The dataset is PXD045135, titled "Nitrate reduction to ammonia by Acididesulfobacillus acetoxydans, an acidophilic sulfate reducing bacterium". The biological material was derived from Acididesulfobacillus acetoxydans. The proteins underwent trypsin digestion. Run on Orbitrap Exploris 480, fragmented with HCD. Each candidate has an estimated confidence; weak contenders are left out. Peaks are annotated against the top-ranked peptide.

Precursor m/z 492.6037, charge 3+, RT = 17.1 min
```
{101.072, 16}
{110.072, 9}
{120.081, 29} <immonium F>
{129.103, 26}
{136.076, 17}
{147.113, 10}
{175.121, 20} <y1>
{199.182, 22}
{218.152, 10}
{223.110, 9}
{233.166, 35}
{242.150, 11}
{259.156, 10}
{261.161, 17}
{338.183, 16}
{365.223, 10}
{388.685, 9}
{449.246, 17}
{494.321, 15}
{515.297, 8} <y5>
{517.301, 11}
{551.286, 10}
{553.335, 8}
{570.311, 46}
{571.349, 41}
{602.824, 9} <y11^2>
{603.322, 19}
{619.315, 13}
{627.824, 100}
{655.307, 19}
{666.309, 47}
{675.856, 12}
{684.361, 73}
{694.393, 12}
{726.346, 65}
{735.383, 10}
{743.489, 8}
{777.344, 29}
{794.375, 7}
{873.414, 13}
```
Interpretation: TGIFLEDGKTAPAR - 0.60
Observed mass: 1474.789 Da